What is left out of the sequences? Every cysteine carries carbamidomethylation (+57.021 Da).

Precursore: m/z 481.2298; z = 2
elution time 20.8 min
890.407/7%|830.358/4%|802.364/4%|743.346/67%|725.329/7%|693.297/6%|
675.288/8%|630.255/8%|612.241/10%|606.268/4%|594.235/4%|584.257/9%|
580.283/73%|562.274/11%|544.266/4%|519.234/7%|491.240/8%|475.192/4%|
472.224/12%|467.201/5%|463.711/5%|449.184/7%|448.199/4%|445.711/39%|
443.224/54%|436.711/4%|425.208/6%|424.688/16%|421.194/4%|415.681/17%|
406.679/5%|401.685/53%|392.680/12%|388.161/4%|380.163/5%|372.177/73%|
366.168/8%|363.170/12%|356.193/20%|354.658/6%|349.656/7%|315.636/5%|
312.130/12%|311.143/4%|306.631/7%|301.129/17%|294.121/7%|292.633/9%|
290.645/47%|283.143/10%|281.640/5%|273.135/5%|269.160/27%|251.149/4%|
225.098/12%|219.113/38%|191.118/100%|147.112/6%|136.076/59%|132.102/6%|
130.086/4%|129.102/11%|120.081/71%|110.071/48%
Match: AFYHSSHL
Confidence: fairly confident, 90%
Modifications: none; Theoretical neutral mass: 960.4454 Da; Error: -0.3 ppm; Explained intensity: 82%; Backbone bonds with an ion: 7 of 7; Neutral mass: 960.445 Da; Order taken from the database: none
Marked peaks:
110.071 Imm-H
120.081 Imm-F
132.102 y1
136.076 Imm-Y
191.118 a2
219.113 b2
225.098 int. HS
251.149 y2-H2O
269.160 y2
273.135 int. YH-CO
281.640 y5-H2O++
283.143 int. FY-CO
290.645 y5++
294.121 int. HSS-H2O
301.129 int. YH
311.143 int. FY
312.130 int. HSS
356.193 y3
363.170 y6-H2O++
372.177 y6++
388.161 int. YHS
406.679 b7-H2O++
415.681 b7++
425.208 y4-H2O
443.224 y4
445.711 y7++
448.199 int. FYH
449.184 int. HSSH
472.224 p-H2O++
475.192 int. YHSS
491.240 a4
519.234 b4
562.274 y5-H2O
580.283 y5
606.268 b5
675.288 b6-H2O
693.297 b6
725.329 y6-H2O
743.346 y6
802.364 a7
830.358 b7
890.407 y7

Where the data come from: Conditions of this sample: run type: standard; material: synthetic tryptic peptide pool. Setup: Orbitrap Fusion ETD, HCD. These are synthetic peptides, not a digest.